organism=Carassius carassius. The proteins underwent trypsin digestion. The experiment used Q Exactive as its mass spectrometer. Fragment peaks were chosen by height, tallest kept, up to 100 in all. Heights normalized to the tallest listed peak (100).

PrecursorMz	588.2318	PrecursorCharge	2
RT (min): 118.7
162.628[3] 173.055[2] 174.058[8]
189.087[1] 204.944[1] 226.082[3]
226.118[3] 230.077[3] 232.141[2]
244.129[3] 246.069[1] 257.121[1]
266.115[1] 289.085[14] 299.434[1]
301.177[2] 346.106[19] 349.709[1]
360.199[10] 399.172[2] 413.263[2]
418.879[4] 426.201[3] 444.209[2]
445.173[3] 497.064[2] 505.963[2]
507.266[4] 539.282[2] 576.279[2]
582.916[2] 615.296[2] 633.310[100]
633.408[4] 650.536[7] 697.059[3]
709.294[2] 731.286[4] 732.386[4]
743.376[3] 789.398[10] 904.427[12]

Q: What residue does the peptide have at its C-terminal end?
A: R, arginine.

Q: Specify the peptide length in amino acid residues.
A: 11 residues in total.

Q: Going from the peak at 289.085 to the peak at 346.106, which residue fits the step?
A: The peaks are 57.021 apart, matching glycine (G) with residue mass 57.021.

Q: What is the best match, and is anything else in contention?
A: [+42.0106]-MDGVGS[+79.9663]FGAGR
Estimated confidence: 99%
Other candidates: none

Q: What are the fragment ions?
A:
633.310,y7-H3PO4
346.106,b3
289.085,b2
904.427,y10-H3PO4
360.199,y4
789.398,y9-H3PO4
174.058,b1
507.266,y5
731.286,y7
445.173,b4
232.141,y2
173.055,internal DG

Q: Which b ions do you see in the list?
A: b1, b2, b3 and b4.

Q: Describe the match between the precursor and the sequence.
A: Theoretical m/z = 588.2312, thus error = +1.0 ppm.